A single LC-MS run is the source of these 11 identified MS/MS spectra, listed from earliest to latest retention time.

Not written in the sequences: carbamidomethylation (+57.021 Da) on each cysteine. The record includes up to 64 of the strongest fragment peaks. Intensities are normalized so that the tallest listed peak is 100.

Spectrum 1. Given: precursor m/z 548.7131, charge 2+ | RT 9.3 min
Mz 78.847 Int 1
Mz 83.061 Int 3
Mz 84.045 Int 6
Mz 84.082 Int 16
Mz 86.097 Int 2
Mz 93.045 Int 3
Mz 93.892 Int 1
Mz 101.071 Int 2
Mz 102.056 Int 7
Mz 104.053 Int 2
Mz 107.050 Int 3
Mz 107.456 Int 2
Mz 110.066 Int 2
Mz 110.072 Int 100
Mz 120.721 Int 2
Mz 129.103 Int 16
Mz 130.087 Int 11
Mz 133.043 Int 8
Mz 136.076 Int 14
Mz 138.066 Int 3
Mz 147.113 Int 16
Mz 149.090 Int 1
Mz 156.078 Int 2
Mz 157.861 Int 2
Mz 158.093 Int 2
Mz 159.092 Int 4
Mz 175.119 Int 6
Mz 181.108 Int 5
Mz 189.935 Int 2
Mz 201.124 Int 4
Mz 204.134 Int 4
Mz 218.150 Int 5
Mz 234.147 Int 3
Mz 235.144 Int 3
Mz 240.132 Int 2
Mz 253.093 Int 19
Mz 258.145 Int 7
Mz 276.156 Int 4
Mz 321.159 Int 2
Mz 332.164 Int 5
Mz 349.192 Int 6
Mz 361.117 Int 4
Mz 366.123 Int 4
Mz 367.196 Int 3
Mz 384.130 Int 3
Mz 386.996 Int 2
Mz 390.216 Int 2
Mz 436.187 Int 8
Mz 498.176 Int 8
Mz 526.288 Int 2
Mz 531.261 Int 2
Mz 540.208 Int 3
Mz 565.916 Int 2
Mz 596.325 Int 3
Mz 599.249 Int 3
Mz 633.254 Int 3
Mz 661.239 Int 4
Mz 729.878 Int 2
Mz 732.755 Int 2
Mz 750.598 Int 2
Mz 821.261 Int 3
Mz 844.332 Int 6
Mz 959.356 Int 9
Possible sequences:
  HDMNYCEK [firm, 99%]
Mods: only the fixed ones; Precursor error: +0.3 ppm; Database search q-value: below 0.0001
Peak annotations: 147.113 is y1+, 276.156 is y2+, 436.187 is y3+, 599.249 is y4+, 844.332 is y6+, 959.356 is y7+, 253.093 is b2+, 384.130 is b3+, 498.176 is b4+, 661.239 is b5+, 129.103 is y1-H2O+, 130.087 is y1-NH3+, 258.145 is y2-H2O+, 366.123 is b3-H2O+, 361.117 is int DMN, 84.045 is imm E-H2O, 84.082 is imm K-NH3, 102.056 is imm E, 104.053 is imm M, 110.072 is imm H, 133.043 is imm C(cam), 136.076 is imm Y

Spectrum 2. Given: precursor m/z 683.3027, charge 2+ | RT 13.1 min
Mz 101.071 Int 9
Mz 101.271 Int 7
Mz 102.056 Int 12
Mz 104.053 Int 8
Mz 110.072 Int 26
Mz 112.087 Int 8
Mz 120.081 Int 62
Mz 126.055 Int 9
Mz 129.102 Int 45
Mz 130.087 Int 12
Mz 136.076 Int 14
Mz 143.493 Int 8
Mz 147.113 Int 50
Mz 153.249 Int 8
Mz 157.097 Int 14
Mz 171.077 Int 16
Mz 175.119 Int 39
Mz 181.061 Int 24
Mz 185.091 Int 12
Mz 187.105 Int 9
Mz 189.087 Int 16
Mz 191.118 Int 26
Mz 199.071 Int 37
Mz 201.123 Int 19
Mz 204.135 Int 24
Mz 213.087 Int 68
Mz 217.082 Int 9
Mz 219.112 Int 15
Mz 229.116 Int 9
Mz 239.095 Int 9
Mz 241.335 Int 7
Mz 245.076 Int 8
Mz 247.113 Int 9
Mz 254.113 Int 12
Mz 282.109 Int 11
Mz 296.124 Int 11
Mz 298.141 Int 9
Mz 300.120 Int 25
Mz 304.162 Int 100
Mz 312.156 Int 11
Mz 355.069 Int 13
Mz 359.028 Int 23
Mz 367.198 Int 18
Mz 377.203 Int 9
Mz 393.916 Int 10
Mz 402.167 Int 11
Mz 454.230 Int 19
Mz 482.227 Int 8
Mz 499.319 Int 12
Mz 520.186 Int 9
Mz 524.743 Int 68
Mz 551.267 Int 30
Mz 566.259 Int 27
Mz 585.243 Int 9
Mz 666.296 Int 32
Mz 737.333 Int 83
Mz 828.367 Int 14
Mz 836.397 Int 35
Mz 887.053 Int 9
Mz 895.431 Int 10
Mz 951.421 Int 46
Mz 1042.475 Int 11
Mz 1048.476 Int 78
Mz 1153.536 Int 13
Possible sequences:
  ESTPDVADSSTEK [good, 90%]
Mods: none; Precursor error: -2.6 ppm; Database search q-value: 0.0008
Peak annotations: 147.113 is y1+, 377.203 is y3+, 551.267 is y5+, 666.296 is y6+, 737.333 is y7+, 836.397 is y8+, 951.421 is y9+, 1048.476 is y10+, 524.743 is y10++, 217.082 is b2+, 129.102 is y1-H2O+, 130.087 is y1-NH3+, 566.259 is y11-H2O++, 199.071 is b2-H2O+, 300.120 is b3-H2O+, 102.056 is a1+, 189.087 is a2+, 312.156 is int PDV

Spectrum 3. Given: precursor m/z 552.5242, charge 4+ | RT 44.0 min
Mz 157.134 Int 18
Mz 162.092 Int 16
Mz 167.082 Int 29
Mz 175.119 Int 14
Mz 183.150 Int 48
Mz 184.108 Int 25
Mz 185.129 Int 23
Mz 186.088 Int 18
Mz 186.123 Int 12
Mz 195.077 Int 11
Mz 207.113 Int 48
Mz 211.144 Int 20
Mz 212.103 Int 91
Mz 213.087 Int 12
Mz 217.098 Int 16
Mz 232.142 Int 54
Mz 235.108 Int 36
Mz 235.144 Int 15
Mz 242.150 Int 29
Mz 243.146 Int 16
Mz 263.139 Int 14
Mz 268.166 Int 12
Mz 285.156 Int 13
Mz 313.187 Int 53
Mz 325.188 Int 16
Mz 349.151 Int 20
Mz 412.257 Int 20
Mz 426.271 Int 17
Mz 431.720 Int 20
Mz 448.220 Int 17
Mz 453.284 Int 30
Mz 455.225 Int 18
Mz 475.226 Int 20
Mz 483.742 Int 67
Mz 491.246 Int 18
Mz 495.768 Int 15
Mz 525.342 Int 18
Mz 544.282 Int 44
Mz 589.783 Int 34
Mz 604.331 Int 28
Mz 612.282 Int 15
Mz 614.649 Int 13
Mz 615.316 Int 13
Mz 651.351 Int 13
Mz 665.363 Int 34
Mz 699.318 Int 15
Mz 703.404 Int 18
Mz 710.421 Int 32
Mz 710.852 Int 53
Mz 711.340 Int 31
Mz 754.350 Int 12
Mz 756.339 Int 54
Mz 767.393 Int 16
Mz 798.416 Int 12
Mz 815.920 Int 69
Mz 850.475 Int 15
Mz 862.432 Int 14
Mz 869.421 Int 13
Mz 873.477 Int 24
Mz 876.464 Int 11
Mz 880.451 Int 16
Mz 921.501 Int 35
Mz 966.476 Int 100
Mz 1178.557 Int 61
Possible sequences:
  FSMPNPIGGKPDPLGSHQDGR [firm, 99%]
Mods: none; Precursor error: +4.0 ppm; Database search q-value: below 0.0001
Peak annotations: 175.119 is y1+, 232.142 is y2+, 475.226 is y4+, 612.282 is y5+, 699.318 is y6+, 756.339 is y7+, 869.421 is y8+, 966.476 is y9+, 483.742 is y9++, 1178.557 is y11+, 589.783 is y11++, 455.225 is y13+++, 710.852 is y14++, 767.393 is y15++, 815.920 is y16++, 544.282 is y16+++, 614.649 is y18+++, 235.108 is b2+, 217.098 is b2-H2O+, 207.113 is a2+, 183.150 is int PI-CO, 184.108 is int PN-CO, 186.123 is int GK, 211.144 is int PI, 212.103 is int PN, 213.087 is int PD, 243.146 is int GGK, 268.166 is int PIG, 325.188 is int NPI, 453.284 is int PIGGK

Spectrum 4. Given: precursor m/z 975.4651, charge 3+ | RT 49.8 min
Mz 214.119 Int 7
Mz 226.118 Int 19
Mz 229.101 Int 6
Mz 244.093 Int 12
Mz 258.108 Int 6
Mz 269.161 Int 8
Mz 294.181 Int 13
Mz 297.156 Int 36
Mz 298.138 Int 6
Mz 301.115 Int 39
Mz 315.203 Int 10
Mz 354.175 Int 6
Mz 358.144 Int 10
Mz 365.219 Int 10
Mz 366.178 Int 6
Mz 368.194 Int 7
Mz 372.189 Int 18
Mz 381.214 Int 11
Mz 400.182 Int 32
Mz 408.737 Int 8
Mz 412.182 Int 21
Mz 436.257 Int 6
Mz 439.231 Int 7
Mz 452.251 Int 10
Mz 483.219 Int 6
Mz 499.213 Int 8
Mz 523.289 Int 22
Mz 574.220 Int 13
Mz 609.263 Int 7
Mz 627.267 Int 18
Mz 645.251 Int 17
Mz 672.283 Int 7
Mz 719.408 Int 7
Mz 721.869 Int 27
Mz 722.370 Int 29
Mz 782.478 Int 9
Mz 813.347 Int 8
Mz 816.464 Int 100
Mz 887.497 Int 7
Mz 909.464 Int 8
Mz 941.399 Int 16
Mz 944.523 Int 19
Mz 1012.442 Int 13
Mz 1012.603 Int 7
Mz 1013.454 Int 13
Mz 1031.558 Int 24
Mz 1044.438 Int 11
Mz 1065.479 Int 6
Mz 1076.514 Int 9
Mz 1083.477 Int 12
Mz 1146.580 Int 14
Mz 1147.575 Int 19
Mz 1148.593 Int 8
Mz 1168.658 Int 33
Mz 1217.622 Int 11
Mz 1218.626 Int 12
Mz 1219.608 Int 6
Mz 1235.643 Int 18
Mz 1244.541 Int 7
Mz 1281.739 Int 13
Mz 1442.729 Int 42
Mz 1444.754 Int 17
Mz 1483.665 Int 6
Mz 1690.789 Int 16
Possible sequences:
  DGAGVPMETDAPAQAAPGAADSGAPPVAASFK [firm, 99%]
Mods: none; Precursor error: +2.6 ppm; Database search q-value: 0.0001
Peak annotations: 294.181 is y2+, 381.214 is y3+, 452.251 is y4+, 523.289 is y5+, 719.408 is y7+, 816.464 is y8+, 408.737 is y8++, 887.497 is y9+, 944.523 is y10+, 1031.558 is y11+, 1146.580 is y12+, 1217.622 is y13+, 1442.729 is y16+, 721.869 is y16++, 244.093 is b3+, 301.115 is b4+, 400.182 is b5+, 1044.438 is b11+, 372.189 is a5+, 226.118 is int APG, 229.101 is int PM, 258.108 is int AAD, 297.156 is int PAQ, 358.144 is int PME, 365.219 is int APPV, 368.194 is int APAQ, 412.182 is int PGAAD, 436.257 is int PPVAA, 439.231 is int PAQAA, 499.213 is int PGAADS, 574.220 is int PMETD, 722.370 is y16++ isotope, 1147.575 is y12+ isotope, 1218.626 is y13+ isotope

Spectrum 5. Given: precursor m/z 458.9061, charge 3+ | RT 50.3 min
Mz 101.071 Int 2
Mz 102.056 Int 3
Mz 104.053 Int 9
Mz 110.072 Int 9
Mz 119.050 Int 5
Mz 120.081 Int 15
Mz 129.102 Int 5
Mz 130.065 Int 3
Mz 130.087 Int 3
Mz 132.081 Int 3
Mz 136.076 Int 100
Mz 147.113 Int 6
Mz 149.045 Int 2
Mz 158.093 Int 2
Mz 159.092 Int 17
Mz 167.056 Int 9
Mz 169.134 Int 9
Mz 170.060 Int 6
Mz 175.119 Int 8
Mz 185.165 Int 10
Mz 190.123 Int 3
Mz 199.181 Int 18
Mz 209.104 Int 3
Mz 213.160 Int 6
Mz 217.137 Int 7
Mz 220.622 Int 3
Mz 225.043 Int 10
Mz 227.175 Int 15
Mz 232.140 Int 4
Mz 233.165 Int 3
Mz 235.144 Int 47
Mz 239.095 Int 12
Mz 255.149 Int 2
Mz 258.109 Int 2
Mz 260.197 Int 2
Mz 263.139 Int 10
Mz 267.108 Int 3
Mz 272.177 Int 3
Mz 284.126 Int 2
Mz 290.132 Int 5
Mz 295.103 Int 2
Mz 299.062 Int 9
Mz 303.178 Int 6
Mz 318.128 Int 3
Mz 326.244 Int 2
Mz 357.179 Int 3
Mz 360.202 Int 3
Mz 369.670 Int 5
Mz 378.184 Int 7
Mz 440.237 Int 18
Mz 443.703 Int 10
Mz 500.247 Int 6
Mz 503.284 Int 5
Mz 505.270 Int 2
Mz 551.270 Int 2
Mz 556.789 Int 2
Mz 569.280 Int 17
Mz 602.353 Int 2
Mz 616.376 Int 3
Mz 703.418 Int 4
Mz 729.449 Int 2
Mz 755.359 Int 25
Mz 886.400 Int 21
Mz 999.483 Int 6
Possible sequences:
  YVILMWEHAGR [firm, 99%]
Mods: none; Precursor error: +3.7 ppm; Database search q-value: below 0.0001
Peak annotations: 175.119 is y1+, 232.140 is y2+, 303.178 is y3+, 440.237 is y4+, 220.622 is y4++, 569.280 is y5+, 755.359 is y6+, 378.184 is y6++, 886.400 is y7+, 443.703 is y7++, 999.483 is y8+, 500.247 is y8++, 556.789 is y9++, 263.139 is b2+, 158.093 is y1-NH3+, 551.270 is y5-H2O+, 369.670 is y6-NH3++, 235.144 is a2+, 185.165 is int VI-CO, 199.181 is int IL-CO, 209.104 is int HA, 213.160 is int VI, 227.175 is int IL, 267.108 is int EH, 290.132 is int MW-CO, 318.128 is int MW, 326.244 is int VIL, 102.056 is imm E, 104.053 is imm M, 110.072 is imm H, 136.076 is imm Y, 159.092 is imm W

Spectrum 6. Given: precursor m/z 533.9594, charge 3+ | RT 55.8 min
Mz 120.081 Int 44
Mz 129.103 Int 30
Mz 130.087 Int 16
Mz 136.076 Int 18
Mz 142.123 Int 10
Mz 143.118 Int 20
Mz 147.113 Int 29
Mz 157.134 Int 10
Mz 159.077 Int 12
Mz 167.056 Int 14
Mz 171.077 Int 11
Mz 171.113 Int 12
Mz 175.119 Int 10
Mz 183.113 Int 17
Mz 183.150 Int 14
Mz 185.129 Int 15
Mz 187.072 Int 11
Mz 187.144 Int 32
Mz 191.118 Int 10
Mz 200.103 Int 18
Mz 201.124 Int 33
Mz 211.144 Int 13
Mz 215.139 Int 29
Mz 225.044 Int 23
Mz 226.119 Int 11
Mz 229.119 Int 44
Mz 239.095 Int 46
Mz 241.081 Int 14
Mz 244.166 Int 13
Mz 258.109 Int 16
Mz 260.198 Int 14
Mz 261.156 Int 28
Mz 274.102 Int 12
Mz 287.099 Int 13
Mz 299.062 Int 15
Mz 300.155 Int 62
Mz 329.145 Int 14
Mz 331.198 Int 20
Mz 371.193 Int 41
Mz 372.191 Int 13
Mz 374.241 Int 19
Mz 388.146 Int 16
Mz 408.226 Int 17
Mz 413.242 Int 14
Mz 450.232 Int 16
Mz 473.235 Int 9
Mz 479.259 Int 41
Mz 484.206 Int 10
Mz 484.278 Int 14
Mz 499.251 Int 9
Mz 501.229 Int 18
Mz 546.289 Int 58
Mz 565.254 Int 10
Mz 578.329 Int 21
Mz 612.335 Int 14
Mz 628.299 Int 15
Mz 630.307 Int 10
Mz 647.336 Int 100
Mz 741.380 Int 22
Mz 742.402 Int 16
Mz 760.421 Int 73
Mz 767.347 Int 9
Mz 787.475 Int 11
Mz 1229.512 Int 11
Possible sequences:
  IDALAQEVLTGDNLK [firm, 99%]
Mods: none; Precursor error: +3.0 ppm; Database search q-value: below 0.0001
Peak annotations: 147.113 is y1+, 260.198 is y2+, 374.241 is y3+, 546.289 is y5+, 647.336 is y6+, 760.421 is y7+, 229.119 is b2+, 300.155 is b3+, 413.242 is b4+, 484.278 is b5+, 612.335 is b6+, 741.380 is b7+, 129.103 is y1-H2O+, 130.087 is y1-NH3+, 630.307 is y6-NH3+, 201.124 is a2+, 274.102 is int TGD, 287.099 is int GDN, 329.145 is int AQE, 371.193 is int DALA, 388.146 is int TGDN

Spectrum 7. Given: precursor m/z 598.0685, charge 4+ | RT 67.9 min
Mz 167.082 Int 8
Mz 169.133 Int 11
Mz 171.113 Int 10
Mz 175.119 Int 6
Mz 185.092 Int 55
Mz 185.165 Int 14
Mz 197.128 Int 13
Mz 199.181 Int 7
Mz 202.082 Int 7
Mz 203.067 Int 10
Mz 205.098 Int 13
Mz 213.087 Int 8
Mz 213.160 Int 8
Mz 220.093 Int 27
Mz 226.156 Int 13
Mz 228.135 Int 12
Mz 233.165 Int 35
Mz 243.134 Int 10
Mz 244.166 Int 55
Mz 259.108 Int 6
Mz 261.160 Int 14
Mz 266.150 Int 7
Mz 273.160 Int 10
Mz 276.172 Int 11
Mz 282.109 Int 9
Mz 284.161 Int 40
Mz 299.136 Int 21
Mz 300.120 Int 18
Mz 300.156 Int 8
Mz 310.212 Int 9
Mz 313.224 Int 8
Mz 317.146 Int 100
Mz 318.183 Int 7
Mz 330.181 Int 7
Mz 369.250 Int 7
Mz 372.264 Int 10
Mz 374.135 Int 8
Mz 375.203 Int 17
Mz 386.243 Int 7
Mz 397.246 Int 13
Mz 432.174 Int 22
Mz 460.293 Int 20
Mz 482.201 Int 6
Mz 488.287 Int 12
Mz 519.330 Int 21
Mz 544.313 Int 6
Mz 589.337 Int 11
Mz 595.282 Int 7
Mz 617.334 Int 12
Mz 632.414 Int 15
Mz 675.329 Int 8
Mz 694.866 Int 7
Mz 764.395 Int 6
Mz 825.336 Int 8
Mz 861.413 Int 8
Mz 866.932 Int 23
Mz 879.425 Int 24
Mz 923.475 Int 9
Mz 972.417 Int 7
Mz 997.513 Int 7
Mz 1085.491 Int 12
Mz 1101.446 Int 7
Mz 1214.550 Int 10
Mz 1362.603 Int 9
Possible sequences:
  SPVIFIGTGEHIDDFEIFKPK [firm, 99%]
Mods: none; Precursor error: +3.5 ppm; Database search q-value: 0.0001
Peak annotations: 244.166 is y2+, 372.264 is y3+, 519.330 is y4+, 632.414 is y5+, 694.866 is y11++, 866.932 is y15++, 923.475 is y16++, 185.092 is b2+, 284.161 is b3+, 397.246 is b4+, 544.313 is b5+, 879.425 is b16++, 226.156 is y2-H2O+, 167.082 is b2-H2O+, 266.150 is b3-H2O+, 617.334 is b12-H2O++, 369.250 is a4+, 310.212 is int PVI
Probably co-isolated: FGLGLEFDPSN [z=2] - 205.098 is b2+, 220.093 is y2+, 317.146 is y3+, 318.183 is b3+, 375.203 is b4+, 432.174 is y4+, 488.287 is b5+, 764.395 is b7+

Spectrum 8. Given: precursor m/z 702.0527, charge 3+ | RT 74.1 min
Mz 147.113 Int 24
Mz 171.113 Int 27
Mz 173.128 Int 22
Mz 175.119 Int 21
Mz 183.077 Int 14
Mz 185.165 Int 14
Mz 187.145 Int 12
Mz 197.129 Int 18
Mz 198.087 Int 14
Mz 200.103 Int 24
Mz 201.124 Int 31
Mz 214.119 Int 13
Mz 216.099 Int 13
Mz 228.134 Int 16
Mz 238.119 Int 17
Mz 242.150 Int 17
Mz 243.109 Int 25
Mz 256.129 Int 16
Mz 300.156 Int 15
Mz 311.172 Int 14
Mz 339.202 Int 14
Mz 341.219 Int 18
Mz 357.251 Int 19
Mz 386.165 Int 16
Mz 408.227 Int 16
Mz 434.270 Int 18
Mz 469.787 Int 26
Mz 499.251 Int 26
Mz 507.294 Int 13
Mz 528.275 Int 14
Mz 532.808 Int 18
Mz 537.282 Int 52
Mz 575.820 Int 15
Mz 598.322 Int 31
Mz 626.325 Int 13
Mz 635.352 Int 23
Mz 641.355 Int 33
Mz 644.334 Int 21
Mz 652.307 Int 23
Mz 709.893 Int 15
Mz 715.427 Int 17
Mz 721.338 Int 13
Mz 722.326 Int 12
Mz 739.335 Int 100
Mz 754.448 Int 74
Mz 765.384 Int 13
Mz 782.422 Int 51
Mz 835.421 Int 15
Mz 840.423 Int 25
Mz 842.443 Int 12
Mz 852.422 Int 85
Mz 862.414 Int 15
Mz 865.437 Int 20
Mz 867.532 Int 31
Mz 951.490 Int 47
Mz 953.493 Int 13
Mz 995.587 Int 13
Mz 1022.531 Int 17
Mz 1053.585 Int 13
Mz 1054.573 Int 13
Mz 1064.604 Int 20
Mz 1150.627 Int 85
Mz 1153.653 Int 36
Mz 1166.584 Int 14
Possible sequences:
  RIEELILAGSAVISDGTFGR [firm, 99%]
Mods: none; Precursor error: +1.8 ppm; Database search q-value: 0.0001
Peak annotations: 175.119 is y1+, 537.282 is y5+, 652.307 is y6+, 739.335 is y7+, 852.422 is y8+, 951.490 is y9+, 1022.531 is y10+, 1166.584 is y12+, 528.275 is b4+, 641.355 is b5+, 754.448 is b6+, 867.532 is b7+, 434.270 is b7++, 469.787 is b8++, 995.587 is b9+, 1153.653 is b11+, 721.338 is y7-H2O+, 256.129 is b4-NH3++, 1064.604 is b10-H2O+, 532.808 is b10-H2O++, 171.113 is int AV, 173.128 is int IS-CO, 198.087 is int AGS-H2O, 201.124 is int IS, 216.099 is int AGS, 242.150 is int LAG

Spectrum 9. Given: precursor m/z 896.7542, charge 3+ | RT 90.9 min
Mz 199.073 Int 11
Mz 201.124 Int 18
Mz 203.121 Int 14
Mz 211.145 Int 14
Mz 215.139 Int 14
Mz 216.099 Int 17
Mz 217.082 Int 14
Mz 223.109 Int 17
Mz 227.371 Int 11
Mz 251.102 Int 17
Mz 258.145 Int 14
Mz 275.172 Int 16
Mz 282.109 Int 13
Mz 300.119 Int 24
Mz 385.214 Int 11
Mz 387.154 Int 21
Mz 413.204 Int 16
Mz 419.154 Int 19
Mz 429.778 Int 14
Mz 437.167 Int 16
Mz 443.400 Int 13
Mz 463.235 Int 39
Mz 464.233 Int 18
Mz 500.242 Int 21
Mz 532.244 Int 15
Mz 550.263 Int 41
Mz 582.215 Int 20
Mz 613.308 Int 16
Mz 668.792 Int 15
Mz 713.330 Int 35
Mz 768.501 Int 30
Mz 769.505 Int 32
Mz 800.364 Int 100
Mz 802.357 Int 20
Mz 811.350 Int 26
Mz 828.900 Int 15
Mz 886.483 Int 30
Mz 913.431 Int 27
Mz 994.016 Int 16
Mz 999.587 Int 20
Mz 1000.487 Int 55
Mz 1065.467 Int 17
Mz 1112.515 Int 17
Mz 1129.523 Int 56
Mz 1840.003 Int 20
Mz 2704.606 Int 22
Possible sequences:
  EGYSYFSISPSDLLESLSYSGMQK [good, 90%]
Mods: none; Precursor error: +3.5 ppm; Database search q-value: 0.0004
Peak annotations: 275.172 is y2+, 463.235 is y4+, 550.263 is y5+, 713.330 is y6+, 800.364 is y7+, 1000.487 is y9+, 1129.523 is y10+, 437.167 is b4+, 258.145 is y2-NH3+, 419.154 is b4-H2O+, 582.215 is b5-H2O+, 199.073 is int ES-H2O, 201.124 is int SI, 217.082 is int ES, 223.109 is int YS-CO, 251.102 is int YS, 282.109 is int PSD-H2O, 300.119 is int PSD, 387.154 is int SPSD, 413.204 is int PSDL

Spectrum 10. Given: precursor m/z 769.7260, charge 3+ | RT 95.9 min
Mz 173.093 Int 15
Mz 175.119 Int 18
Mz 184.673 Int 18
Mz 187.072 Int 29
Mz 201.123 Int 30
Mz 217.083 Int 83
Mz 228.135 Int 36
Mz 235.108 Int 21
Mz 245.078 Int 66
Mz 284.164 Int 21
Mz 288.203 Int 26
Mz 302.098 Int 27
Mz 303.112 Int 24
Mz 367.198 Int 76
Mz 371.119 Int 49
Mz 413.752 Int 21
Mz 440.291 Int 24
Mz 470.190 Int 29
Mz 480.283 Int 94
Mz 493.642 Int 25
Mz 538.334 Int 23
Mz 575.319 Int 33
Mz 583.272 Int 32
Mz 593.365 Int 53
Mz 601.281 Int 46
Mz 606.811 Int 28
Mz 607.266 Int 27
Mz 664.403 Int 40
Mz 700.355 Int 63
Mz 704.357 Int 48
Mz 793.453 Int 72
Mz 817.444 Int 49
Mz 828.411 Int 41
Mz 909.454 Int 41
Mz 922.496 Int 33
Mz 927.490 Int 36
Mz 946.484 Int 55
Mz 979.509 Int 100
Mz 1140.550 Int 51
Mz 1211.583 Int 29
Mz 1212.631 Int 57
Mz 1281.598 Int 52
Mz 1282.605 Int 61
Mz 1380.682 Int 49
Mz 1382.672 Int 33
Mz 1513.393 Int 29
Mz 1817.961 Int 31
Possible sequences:
  DEGSVLVQVVAACGEEAILGYK [firm, 99%]
Mods: only the fixed ones; Precursor error: +4.2 ppm; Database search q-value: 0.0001
Peak annotations: 367.198 is y3+, 480.283 is y4+, 593.365 is y5+, 664.403 is y6+, 793.453 is y7+, 922.496 is y8+, 979.509 is y9+, 1380.682 is y13+, 245.078 is b2+, 302.098 is b3+, 601.281 is b6+, 700.355 is b7+, 828.411 is b8+, 927.490 is b9+, 371.119 is b4-H2O+, 470.190 is b5-H2O+, 583.272 is b6-H2O+, 217.083 is a2+, 187.072 is int EG, 228.135 is int VQ, 303.112 is int AAC

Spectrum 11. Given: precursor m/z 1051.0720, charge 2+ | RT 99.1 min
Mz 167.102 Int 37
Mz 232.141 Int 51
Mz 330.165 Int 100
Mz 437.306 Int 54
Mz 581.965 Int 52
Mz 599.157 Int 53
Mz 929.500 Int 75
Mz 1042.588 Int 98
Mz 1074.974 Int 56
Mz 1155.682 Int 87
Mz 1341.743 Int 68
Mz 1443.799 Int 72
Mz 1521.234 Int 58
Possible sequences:
  TDLLDTTWILENLELVGR [good, 90%]
Mods: none; Precursor error: +9.1 ppm; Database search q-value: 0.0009
Peak annotations: 232.141 is y2+, 929.500 is y8+, 1042.588 is y9+, 1155.682 is y10+, 1341.743 is y11+, 330.165 is b3+

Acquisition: Apparently 1 µg total protein injected on a Q Exactive with a 12 cm column at room temperature; acetic acid may have been used in extraction. Cleaved with trypsin. Frag. method: HCD.